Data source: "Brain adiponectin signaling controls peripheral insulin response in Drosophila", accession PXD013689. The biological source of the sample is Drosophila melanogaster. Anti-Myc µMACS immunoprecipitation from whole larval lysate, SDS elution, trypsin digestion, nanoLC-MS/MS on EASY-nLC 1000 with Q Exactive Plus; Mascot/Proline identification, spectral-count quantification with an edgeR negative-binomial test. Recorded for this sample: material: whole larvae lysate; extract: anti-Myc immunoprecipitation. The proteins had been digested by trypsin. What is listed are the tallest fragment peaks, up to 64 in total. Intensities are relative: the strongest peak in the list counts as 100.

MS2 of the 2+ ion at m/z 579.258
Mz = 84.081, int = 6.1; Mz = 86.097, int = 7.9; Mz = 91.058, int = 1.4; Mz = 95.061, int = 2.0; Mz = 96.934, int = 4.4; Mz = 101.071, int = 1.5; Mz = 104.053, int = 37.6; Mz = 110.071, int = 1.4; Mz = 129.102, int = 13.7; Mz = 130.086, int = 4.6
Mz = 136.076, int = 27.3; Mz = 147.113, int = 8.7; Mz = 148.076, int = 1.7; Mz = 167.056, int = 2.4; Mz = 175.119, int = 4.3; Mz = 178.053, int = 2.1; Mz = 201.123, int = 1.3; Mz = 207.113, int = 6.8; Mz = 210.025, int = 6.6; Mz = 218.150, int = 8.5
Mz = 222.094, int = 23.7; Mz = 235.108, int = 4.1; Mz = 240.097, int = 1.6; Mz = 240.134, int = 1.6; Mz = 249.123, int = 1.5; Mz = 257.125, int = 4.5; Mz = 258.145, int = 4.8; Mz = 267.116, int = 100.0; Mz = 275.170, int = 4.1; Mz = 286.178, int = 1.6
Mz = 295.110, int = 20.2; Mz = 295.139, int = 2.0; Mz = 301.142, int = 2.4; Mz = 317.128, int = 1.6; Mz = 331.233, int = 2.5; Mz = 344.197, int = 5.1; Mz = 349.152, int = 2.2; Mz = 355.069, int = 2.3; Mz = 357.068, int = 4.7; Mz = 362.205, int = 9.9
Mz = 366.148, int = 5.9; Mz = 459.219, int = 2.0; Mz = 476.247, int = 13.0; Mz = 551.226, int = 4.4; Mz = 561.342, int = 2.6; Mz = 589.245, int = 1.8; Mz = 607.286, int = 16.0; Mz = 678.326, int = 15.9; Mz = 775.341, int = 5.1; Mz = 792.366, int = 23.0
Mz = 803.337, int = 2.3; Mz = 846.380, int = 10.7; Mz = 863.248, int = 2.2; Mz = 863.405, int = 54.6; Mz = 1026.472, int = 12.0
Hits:
#1 MYANAMNSQK (0.99)
Modifications: none
Molecular formula: C47H76N14O16S2
Share of listed intensity explained: 82%
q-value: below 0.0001
Source protein: Transcription factor BTF3 (uncNacbeta, Q9VPR2)
Residues: 115-124
Organism: Drosophila melanogaster
Neutral mass: 1156.501 Da
Residues whose order the peaks leave open: none
Assignments:
84.081 imm(K-NH3)
101.071 imm(Q)
104.053 imm(M)
129.102 y_1-H2O
130.086 y_1-NH3
136.076 imm(Y)
147.113 y_1
207.113 int(YA-CO)
235.108 int(YA)
257.125 int(ANA)
258.145 y_2-NH3
267.116 a_2
275.170 y_2
295.110 b_2
295.139 y_5-H2O^2
317.128 int(NAM)
344.197 y_3-H2O
349.152 int(YAN)
362.205 y_3
366.148 b_3
459.219 y_4-NH3
476.247 y_4
551.226 b_5
607.286 y_5
678.326 y_6
775.341 y_7-NH3
792.366 y_7
846.380 y_8-NH3
863.405 y_8
1026.472 y_9